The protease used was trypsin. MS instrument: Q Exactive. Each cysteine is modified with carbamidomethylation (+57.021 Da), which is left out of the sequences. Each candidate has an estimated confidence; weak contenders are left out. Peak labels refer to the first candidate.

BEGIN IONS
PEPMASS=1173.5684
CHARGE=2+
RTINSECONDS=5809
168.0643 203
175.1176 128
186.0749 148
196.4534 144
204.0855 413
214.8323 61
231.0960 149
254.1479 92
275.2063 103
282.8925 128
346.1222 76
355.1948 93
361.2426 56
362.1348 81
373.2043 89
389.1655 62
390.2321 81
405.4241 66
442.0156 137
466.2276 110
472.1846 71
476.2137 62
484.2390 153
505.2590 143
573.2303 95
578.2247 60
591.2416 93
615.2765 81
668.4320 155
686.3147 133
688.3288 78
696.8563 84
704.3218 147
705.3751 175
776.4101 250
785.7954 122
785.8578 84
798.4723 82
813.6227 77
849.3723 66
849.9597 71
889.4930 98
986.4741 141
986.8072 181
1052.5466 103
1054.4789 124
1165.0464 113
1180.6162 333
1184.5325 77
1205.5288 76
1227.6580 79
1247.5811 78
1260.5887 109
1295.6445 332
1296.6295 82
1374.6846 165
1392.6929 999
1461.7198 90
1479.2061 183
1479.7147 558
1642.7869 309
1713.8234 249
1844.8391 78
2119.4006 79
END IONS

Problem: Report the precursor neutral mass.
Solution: 2345.122 Da, the result of (m/z minus 1.00728) times 2.

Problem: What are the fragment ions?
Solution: 275.2063 (y2 +KK) | 390.2321 (y3 +D) | 505.2590 (y4 +D) | 705.3751 (y6 +TV) | 776.4101 (y7 +A) | 889.4930 (y8 +L) | 1052.5466 (y9 +Y) | 1180.6162 (y11 +GA) | 1295.6445 (y12 +N(deam)) | 1392.6929 (y13 +P) | 696.8563 (y13 2+) | 1479.7147 (y14 +S) | 1642.7869 (y15 +Y) | 1713.8234 (y16 +A) | 373.2043 (b4) | 704.3218 (b7 +EMA) | 1374.6846 (y13-H2O) | 688.3288 (y13-NH3 2+) | 1461.7198 (y14-H2O) | 254.1479 (b3-H2O) | 355.1948 (b4-H2O) | 484.2390 (b5-H2O) | 615.2765 (b6-H2O) | 686.3147 (b7-H2O) | 849.3723 (b8-H2O) | 1165.0464 (p-NH3 2+) | 231.0960 (TE internal) | 362.1348 (TEM internal)

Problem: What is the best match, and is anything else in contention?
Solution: GTITEMAYSPN(deam)GAYLATVDDKK
Match confidence: almost certain, 99%
Lower-ranked matches: none

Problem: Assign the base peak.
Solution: Identity of m/z 1392.6929: y13 - the last 13 residues (PNGAYLATVDDKK), charge 1+.

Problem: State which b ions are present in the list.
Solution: b4 and b7.

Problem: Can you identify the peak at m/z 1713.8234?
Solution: The peak at m/z 1713.8234 comes from y16, that is, the last 16 residues (AYSPNGAYLATVDDKK), charge 1+.

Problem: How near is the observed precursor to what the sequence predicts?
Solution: The m/z calculates to 1173.5621, so the error is +5.3 ppm.